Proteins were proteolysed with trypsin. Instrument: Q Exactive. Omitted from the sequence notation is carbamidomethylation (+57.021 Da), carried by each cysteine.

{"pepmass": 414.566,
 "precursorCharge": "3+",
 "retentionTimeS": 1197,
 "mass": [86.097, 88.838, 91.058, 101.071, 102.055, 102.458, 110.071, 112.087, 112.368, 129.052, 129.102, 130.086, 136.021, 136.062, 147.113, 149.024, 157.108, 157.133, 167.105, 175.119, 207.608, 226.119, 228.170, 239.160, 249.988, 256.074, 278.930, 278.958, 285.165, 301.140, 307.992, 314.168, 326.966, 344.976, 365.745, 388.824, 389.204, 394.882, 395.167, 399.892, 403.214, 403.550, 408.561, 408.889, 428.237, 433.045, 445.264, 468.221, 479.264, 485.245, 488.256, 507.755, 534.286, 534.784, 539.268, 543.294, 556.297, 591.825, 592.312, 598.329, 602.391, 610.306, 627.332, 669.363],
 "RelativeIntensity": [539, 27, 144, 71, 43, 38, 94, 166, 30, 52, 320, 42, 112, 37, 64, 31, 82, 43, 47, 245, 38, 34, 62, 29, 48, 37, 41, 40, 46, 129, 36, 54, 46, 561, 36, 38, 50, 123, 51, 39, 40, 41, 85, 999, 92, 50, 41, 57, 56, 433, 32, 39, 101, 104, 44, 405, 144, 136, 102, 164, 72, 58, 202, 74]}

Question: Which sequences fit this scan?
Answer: RQEAIAQNRR (firm, 99%)

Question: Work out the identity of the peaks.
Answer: 86.097 = Imm-L/I, 101.071 = Imm-Q, 102.055 = Imm-E, 112.087 = Imm-R-NH3, 157.108 = y1-H2O, 175.119 = y1, 207.608 = b3²⁺, 285.165 = b2, 314.168 = y5-NH3²⁺, 408.561 = precursor-H2O³⁺, 408.889 = precursor-NH3³⁺, 428.237 = y3-NH3, 445.264 = y3, 468.221 = b4-NH3, 479.264 = y8²⁺, 485.245 = b4, 534.286 = b9²⁺, 534.784 = y9-NH3²⁺, 543.294 = y9²⁺, 556.297 = y4-NH3, 598.329 = b5, 627.332 = y5-NH3, 669.363 = b6

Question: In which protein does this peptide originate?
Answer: Pre-mRNA-processing-splicing factor 8 (PRPF8, Q6P2Q9, Homo sapiens), residues 1393 to 1402 (other genes whose proteins hold it: 1).

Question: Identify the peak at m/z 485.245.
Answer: m/z 485.245 is b4: the first 4 residues (RQEA), charge 1+.

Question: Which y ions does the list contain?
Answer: y1, y3, y8 and y9.